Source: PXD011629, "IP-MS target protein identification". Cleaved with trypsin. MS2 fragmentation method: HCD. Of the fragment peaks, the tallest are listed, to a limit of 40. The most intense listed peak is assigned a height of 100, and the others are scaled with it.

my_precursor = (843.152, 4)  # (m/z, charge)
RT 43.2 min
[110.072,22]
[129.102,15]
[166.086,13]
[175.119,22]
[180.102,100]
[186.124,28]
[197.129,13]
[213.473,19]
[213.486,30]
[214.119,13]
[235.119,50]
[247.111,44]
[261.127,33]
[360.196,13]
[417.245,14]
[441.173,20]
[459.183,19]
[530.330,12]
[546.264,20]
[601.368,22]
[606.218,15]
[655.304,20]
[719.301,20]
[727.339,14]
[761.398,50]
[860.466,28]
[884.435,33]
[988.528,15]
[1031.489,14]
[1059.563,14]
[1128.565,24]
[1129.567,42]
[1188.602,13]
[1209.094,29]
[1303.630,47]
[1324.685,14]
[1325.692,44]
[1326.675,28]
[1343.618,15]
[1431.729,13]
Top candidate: IM[+15.9949]QNTDPHSQEYVEHLKDEAQVC[+57.0215]AIIER
How sure: confident, 99%
Formula: C142H225N41O50S2 | Calculated monoisotopic mass: 3368.5765 Da | Intensity explained: 43% | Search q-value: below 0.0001 | Stretches of unproven order: I1-M2, Q3-D6, P7-H8, S9-L16, I26-E27
Marked peaks:
m/z 110.072: imm(H)
m/z 175.119: y1
m/z 197.129: b2-CH4SO
m/z 261.127: b2
m/z 417.245: y3
m/z 459.183: int. QNTD
m/z 530.330: y4
m/z 601.368: y5
m/z 655.304: b6-CH4SO
m/z 719.301: b6
m/z 761.398: y6
m/z 860.466: y7
m/z 884.435: y22³⁺
m/z 988.528: y8
m/z 1059.563: y9
m/z 1188.602: y10
m/z 1209.094: y20²⁺
m/z 1303.630: y11
m/z 1431.729: y12